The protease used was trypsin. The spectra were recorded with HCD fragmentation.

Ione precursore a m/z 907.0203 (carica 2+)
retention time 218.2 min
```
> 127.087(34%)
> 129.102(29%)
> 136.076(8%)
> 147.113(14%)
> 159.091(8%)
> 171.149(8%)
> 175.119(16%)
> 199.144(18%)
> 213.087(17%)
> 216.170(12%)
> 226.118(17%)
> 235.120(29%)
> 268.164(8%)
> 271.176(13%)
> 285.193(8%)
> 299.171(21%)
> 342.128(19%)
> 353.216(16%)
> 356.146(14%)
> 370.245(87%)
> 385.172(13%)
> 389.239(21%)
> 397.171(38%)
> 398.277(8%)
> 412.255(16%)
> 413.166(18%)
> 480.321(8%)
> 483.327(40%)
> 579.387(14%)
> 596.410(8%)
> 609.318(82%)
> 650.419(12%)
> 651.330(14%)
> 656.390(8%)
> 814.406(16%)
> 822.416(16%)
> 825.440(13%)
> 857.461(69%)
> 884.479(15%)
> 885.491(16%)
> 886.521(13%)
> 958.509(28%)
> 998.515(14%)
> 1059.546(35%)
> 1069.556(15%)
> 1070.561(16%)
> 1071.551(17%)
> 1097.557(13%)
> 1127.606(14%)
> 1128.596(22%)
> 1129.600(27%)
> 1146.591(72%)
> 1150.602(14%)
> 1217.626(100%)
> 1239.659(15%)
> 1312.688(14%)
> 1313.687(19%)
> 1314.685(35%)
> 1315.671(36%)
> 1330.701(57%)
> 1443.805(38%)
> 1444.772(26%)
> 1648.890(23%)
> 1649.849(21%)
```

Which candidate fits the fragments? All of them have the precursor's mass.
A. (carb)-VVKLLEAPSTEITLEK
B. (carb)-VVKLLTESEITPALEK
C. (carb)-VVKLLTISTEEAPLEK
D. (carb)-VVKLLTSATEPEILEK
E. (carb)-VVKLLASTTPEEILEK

Answer: E

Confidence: 90%
Other contenders: VVK(carb)LLASTTPEEILEK [5%]
Assigned peaks (first sequence): 129.102: y1-H2O+, 147.113: y1+, 353.216: b3-NH3+, 356.146: internal PEE, 370.245: b3+, 389.239: y3+, 483.327: b4+, 579.387: b5-NH3+, 596.410: b5+, 609.318: y11++, 650.419: b6-NH3+, 857.461: y7+, 958.509: y8+, 1059.546: y9+, 1146.591: y10+, 1217.626: y11+, 1312.688: y12-H2O+, 1313.687: y12-NH3+, 1330.701: y12+, 1443.805: y13+